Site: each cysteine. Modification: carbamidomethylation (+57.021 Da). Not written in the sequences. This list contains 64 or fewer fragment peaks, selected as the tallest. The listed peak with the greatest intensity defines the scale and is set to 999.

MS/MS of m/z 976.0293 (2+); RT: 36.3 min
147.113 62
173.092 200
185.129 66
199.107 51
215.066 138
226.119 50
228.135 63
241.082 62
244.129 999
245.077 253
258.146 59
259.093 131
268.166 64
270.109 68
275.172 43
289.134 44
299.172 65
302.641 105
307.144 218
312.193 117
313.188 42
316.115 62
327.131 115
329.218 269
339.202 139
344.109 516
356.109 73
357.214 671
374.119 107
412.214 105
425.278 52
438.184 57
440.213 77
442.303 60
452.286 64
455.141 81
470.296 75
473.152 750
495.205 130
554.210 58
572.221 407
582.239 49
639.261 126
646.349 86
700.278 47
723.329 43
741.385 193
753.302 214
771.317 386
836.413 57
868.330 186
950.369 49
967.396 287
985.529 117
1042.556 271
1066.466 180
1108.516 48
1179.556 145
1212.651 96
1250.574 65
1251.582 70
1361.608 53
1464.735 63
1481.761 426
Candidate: TAALIPGDGIGPEISNAVQK (confidence 99%)
Elemental formula: C85H143N23O29
Precursor error: +0.9 ppm
Matched intensity: 44%
Bonds covered: 10 of 19
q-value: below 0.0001
Protein: Isocitrate dehydrogenase [NAD] subunit, mitochondrial (EmuJ_000344100, A0A068XZT3)
Measured neutral mass: 1950.044 Da
Order taken from the database: T1-A2, P6-D8, G9-I10, P12-I14, S15-V18
Fragment ions: 147.113 is y1; 275.172 is y2; 646.349 is y6; 985.529 is y9; 1042.556 is y10; 1212.651 is y12; 1481.761 is y15; 741.385 is y15^2; 173.092 is b2; 244.129 is b3; 357.214 is b4; 470.296 is b5; 258.146 is y2-17; 1464.735 is y15-17; 226.119 is b3-18; 339.202 is b4-18; 452.286 is b5-18; 329.218 is a4; 442.303 is a5; 228.135 is internal GIG; 268.166 is internal IPG; 270.109 is internal PGD; 299.172 is internal AVQ; 327.131 is internal PGDG; 440.213 is internal PGDGI

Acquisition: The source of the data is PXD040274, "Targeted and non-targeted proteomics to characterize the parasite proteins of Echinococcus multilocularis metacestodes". Species: Echinococcus multilocularis. The proteins underwent trypsin digestion. Tandem mass spectra were obtained by HCD.